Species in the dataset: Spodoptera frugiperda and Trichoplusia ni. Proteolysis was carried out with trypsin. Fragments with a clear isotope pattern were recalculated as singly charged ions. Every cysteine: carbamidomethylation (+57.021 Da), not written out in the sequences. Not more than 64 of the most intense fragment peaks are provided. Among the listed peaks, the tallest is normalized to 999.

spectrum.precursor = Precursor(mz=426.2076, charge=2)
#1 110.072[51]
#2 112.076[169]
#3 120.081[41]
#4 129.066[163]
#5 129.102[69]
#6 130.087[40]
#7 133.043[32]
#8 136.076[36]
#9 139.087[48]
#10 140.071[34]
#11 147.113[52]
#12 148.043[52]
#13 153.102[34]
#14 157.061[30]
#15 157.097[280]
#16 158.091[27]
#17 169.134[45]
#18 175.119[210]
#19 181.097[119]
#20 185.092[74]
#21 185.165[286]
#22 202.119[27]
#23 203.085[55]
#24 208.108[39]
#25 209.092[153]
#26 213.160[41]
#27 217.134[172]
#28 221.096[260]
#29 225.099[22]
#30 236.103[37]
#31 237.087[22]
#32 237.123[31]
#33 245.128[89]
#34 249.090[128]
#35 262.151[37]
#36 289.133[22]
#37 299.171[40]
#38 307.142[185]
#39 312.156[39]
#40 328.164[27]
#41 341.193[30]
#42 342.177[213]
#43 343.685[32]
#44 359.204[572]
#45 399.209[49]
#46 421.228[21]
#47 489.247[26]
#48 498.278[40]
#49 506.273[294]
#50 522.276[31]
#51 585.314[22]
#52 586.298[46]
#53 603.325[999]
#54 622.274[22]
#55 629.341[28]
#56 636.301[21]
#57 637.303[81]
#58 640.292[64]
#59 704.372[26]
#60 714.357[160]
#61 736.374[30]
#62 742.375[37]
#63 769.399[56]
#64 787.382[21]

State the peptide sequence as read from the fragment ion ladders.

The neutral mass of the precursor (m/z 426.2076, 2+) is 850.401 Da.

Starting from water plus a proton (19.018), the y series reads from the C-terminus:
y1 175.119: +156.101 = R
y2 262.151: +87.032 = S
y3 359.204: +97.053 = P
y4 506.273: +147.069 = F
y5 603.325: +97.052 = P
y6 704.372: +101.047 = T
Between the last y ion and the whole peptide (MH+): 147.04 = M(+15.99)

The matched sequence, M[Oxidation]TPFPSR, has a theoretical mass of 850.401 Da.

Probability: 99%
Identified fragments: 603.325 -> y5+ | 359.204 -> y3+ | 506.273 -> y4+ | 221.096 -> a2+ | 342.177 -> y3-NH3+ | 175.119 -> y1+ | 217.134 -> internal PF-CO | 249.090 -> b2+ | 245.128 -> internal PF | 185.092 -> b2-CH4SO+ | 586.298 -> y5-NH3+ | 120.081 -> imm F | 262.151 -> y2+ | 343.685 -> y6-H2O++ | 341.193 -> y3-H2O+ | 158.091 -> y1-NH3+ | 704.372 -> y6+ | 489.247 -> y4-NH3+ | 585.314 -> y5-H2O+